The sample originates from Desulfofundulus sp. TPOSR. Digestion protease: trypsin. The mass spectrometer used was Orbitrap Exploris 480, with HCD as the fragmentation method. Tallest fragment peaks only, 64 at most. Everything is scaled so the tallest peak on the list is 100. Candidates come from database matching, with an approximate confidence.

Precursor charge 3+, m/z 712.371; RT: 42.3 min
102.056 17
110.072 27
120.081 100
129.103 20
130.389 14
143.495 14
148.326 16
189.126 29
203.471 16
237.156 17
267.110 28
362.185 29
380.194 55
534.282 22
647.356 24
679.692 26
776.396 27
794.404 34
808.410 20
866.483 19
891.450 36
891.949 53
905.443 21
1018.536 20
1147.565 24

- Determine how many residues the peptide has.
  19 amino acid residues.

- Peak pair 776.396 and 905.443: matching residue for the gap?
  Measured gap 129.047 versus residue mass 129.043: a match to glutamate (E).

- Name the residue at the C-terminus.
  Alanine, A.

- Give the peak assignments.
    189.126 y2
  794.404 y14²⁺
  267.110 b2
  380.194 b3
  647.356 b6
  776.396 b7
  905.443 b8
  1018.536 b9
  1147.565 b10
  808.410 b14²⁺
  362.185 b3-H2O
  891.450 b16-H2O²⁺
  891.949 b16-NH3²⁺
  102.056 E immonium
  110.072 H immonium
  120.081 F immonium

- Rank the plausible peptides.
  HEIPAVEELEKGPWPSFVA, 0.99

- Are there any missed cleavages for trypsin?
  Uncut after K11; total 1.

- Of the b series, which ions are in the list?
  b2, b3, b6, b7, b8, b9, b10 and b14.